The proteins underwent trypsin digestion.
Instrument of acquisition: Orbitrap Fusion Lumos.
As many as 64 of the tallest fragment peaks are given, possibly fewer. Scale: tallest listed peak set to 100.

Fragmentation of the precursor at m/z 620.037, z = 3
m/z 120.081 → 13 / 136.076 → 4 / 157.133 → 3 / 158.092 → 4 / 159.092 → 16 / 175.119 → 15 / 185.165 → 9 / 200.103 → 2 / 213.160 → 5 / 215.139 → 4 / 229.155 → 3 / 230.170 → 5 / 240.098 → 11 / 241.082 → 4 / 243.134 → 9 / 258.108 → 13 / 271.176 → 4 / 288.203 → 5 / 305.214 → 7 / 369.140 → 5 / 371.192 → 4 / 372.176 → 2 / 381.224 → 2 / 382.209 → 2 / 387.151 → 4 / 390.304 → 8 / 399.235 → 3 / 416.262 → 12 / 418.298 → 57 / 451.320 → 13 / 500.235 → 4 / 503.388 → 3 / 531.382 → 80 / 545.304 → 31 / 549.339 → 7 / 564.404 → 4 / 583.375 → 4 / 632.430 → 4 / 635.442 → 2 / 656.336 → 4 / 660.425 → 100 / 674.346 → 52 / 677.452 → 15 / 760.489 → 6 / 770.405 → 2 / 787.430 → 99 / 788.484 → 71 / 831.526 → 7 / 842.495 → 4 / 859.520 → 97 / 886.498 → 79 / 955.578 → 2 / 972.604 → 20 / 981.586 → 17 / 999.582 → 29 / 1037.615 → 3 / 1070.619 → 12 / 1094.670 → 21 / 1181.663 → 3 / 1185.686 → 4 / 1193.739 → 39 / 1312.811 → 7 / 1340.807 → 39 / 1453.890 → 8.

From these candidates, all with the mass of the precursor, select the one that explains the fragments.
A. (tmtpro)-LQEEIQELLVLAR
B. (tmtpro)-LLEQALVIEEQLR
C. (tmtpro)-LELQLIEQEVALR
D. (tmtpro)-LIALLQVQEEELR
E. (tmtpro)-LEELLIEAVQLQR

Candidate B: (tmtpro)-LLEQALVIEEQLR. Matches among the b and y ions: 2 for A, 15 for B, 6 for C, 5 for D and 3 for E.

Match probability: 99%
Explained peaks: {"y_1-NH3+": 158.092, "y_1+": 175.119, "int LV-CO": 185.165, "int QA": 200.103, "int LV": 213.160, "int LE-CO": 215.139, "int EQ-H2O": 240.098, "int LE": 243.134, "int EQ": 258.108, "y_2-NH3+": 271.176, "y_2+": 288.203, "tag ion": 305.214, "int EEQ-H2O": 369.140, "int LEQ": 371.192, "int IEE": 372.176, "int EEQ": 387.151, "a_1+": 390.304, "y_3-NH3+": 399.235, "y_3+": 416.262, "b_1+": 418.298, "int IEEQ": 500.235, "a_2+": 503.388, "b_2+": 531.382, "y_4+": 545.304, "a_3+": 632.430, "y_5-H2O+": 656.336, "b_3+": 660.425, "y_5+": 674.346, "a_4+": 760.489, "y_6-NH3+": 770.405, "y_6+": 787.430, "b_4+": 788.484, "a_5+": 831.526, "b_5-NH3+": 842.495, "b_5+": 859.520, "y_7+": 886.498, "b_6-NH3+": 955.578, "b_6+": 972.604, "y_8+": 999.582, "y_9+": 1070.619}